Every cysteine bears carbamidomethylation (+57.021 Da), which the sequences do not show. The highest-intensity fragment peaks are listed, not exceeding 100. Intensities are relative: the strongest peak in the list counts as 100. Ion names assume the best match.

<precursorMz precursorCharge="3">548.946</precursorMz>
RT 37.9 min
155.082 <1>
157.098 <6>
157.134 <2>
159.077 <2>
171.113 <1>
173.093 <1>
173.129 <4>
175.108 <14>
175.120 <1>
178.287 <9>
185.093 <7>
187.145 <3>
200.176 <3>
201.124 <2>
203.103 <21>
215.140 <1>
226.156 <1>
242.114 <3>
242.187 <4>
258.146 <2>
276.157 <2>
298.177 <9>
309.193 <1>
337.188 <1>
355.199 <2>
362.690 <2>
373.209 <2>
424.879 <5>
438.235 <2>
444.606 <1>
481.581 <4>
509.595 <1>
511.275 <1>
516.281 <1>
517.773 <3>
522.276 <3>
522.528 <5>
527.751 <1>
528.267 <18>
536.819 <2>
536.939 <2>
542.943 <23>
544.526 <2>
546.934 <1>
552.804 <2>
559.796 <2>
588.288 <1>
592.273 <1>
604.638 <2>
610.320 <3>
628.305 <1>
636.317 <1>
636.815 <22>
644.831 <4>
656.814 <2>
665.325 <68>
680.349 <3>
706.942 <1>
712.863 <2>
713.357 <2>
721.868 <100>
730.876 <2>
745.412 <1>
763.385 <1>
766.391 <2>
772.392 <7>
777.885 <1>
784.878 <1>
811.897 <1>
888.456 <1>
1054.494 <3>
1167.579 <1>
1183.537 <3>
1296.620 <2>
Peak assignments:
| m/z | ion |
|---|---|
| 155.082 | int. GP |
| 171.113 | int. LG |
| 173.093 | int. AT |
| 175.108 | a2 |
| 185.093 | b2-18 |
| 187.145 | int. TL-28 |
| 203.103 | b2 |
| 215.140 | int. TL |
| 258.146 | y2-18 |
| 276.157 | y2 |
| 298.177 | b3-18 |
| 355.199 | b4-18 |
| 373.209 | b4 |
| 481.581 | y13^3 |
| 542.943 | parent-18^3 |
| 588.288 | y10^2 |
| 628.305 | y11-17^2 |
| 636.815 | y11^2 |
| 656.814 | y12-17^2 |
| 665.325 | y12^2 |
| 712.863 | y13-18^2 |
| 713.357 | y13-17^2 |
| 721.868 | y13^2 |
| 763.385 | y14-18^2 |
| 772.392 | y14^2 |
| 888.456 | y7 |
Assignment: TTLGPATDRDNNLEK - 99%
Formula: C67H113N21O27
Theoretical neutral mass: 1643.8115 Da
Bonds covered: 7 of 14
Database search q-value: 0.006
Source protein: Pyruvate kinase II (pykA, P21599)
Organism: Escherichia coli
Measured neutral mass: 1643.816 Da
Cleavage: one end was not made by the enzyme
Residues the ladder does not order: A6-D8, R9-L13, E14-K15

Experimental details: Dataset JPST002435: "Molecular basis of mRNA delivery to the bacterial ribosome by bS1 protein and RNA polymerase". Derived from Escherichia coli. The sample: fraction: peptide SEC fraction 9. The protein sample was treated with trypsin for digestion. The mass spectrometer used was Orbitrap Fusion Lumos, with HCD as the fragmentation method.